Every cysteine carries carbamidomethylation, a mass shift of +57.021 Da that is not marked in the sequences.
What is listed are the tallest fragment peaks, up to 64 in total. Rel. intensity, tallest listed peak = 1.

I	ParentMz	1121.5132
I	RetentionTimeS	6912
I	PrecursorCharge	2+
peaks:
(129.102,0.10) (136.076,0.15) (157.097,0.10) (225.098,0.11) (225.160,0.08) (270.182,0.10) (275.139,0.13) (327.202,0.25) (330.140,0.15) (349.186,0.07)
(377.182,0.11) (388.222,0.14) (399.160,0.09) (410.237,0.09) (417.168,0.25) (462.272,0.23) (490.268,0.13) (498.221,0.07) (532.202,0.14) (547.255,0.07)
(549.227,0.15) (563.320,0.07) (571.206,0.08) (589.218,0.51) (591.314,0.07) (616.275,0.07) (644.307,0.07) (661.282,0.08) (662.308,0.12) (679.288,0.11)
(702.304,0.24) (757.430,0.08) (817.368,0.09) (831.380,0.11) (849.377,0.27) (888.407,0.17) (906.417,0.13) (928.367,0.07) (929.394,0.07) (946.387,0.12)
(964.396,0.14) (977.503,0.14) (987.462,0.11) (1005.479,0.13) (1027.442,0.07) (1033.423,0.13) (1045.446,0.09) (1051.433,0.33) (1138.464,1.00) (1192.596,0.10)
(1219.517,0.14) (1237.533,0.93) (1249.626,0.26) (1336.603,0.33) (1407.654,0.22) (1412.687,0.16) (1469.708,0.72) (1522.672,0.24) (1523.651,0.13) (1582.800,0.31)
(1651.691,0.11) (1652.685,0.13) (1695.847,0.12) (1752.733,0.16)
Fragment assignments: 129.102: a2+, 136.076: imm(Y), 157.097: b2+, 225.098: internal-SH, 270.182: b3+, 327.202: b4+, 330.140: y3+, 399.160: y4-H2O+, 417.168: y4+, 462.272: a5+, 490.268: b5+, 532.202: y5+, 563.320: a6+, 571.206: y6-H2O+, 589.218: y6+, 591.314: b6+, 702.304: y7+, 817.368: b8-H2O+, 849.377: y8+, 888.407: b9-H2O+, 906.417: b9+, 946.387: y9-H2O+, 964.396: y9+, 987.462: b10-H2O+, 1005.479: b10+, 1033.423: y10-H2O+, 1051.433: y10+, 1138.464: y11+, 1219.517: y12-H2O+, 1237.533: y12+, 1336.603: y13+, 1407.654: y14+, 1522.672: y15+, 1651.691: y16+, 1652.685: y16+ isotope, 1752.733: y17+
Top candidate: GVLGYTEDAVVSSDFLGDSHSS (confidence 0.99)
Modified residues: none; Molecular formula: C96H144N24O38; Calculated monoisotopic mass: 2241.0073 Da; Error: +2.0 ppm; Intensity explained: 67%; Cleavages seen: 18 of 21; Precursor neutral mass: 2241.012 Da; Cleavage: one end was not made by the enzyme

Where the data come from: The protease used was trypsin. Fragmentation | HCD.